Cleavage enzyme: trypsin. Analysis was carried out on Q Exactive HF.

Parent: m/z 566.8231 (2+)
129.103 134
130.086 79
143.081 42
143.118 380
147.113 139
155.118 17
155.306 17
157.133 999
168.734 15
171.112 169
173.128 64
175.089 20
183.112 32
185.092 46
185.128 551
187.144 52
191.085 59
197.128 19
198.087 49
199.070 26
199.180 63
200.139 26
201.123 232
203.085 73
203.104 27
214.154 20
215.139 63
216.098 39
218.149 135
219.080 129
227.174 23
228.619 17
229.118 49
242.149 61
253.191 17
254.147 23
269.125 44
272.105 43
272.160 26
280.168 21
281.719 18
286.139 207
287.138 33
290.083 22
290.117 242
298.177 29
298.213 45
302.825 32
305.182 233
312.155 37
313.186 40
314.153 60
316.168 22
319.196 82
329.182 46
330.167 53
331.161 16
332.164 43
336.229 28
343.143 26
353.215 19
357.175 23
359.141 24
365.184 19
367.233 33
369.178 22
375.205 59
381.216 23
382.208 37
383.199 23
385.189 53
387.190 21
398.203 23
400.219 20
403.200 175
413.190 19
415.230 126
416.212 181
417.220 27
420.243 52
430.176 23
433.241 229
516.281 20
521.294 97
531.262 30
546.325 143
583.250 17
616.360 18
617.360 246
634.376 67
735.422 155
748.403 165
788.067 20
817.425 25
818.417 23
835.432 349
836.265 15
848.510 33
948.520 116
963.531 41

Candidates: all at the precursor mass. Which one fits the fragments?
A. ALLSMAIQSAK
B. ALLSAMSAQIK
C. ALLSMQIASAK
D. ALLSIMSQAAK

Result: A, ALLSMAIQSAK. Matched b and y ions stand at 12 for A, 7 for B, 10 for C and 7 for D.

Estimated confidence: 99%
Labelled peaks: 129.103: y(1)-H2O | 130.086: y(1)-NH3 | 147.113: y(1) | 157.133: a(2) | 175.089: internal MA-CO | 185.128: b(2) | 191.085: internal SM-CO | 198.087: internal QS-H2O | 199.180: internal LL-CO | 200.139: y(2)-H2O | 201.123: y(2)-NH3 | 203.085: internal MA | 214.154: internal IQ-CO | 216.098: internal QS | 218.149: y(2) | 219.080: internal SM | 227.174: internal LL | 242.149: internal IQ | 272.105: internal SMA-H2O | 290.117: internal SMA | 298.213: b(3) | 305.182: y(3) | 313.186: internal AIQ | 314.153: internal LSM-H2O | 316.168: internal MAI | 329.182: internal IQS | 332.164: internal LSM | 367.233: b(4)-H2O | 400.219: internal AIQS | 403.200: internal LSMA | 415.230: y(4)-H2O | 416.212: y(4)-NH3 | 433.241: y(4) | 516.281: b(5) | 546.325: y(5) | 617.360: y(6) | 748.403: y(7) | 817.425: y(8)-H2O | 835.432: y(8) | 948.520: y(9)
Looks chimeric with: GLDITITTTAK, charge 2, m/z 567.32; its peaks: 171.112: b(2) | 286.139: b(3) | 319.196: y(3) | 420.243: y(4) | 521.294: y(5) | 634.376: y(6) | 735.422: y(7) | 848.510: y(8) | 963.531: y(9)